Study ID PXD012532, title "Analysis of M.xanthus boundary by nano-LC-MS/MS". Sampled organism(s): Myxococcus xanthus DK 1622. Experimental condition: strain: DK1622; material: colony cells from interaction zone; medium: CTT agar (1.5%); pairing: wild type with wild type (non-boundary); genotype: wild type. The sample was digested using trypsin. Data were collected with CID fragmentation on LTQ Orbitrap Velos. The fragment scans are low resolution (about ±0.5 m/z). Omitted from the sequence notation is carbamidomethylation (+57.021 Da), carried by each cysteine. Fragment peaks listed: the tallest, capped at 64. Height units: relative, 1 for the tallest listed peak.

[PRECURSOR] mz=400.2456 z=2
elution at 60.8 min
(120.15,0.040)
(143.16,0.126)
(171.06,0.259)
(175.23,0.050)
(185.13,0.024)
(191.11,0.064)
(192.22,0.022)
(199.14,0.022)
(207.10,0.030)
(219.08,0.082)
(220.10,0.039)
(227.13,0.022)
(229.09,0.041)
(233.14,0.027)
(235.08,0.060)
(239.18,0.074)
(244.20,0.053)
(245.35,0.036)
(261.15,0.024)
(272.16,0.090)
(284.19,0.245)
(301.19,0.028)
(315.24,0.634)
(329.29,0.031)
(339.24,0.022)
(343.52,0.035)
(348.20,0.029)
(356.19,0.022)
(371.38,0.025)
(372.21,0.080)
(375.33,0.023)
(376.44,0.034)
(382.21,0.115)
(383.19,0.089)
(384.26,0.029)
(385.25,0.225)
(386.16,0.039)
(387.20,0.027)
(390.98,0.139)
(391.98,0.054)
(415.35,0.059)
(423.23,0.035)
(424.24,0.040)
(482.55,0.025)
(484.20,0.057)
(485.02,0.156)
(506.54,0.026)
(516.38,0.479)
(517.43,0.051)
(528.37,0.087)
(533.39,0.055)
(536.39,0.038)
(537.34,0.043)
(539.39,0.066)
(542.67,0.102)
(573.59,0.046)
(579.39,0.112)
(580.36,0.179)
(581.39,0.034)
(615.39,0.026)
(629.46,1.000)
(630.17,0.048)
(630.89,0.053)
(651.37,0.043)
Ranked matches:
1) AVIMLPR: 0.98
Mass error: -2.4 ppm
Bonds covered: 5 of 6
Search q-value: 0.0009
From protein: Glu/Leu/Phe/Val dehydrogenase family protein (MXAN_1074, Q1DDD9)
Protein's organism: Myxococcus xanthus
Precursor neutral mass: 798.477 Da
Residues the ladder does not order: A1-V2
Assignments: y1 at 175.23, y2 at 272.16, y3 at 385.25, y4 at 516.38, y5 at 629.46, y5(2+) at 315.24, b2 at 171.06, b3 at 284.19, b4 at 415.35, b5 at 528.37, a2 at 143.16, y3 isotope at 386.16, y4 isotope at 517.43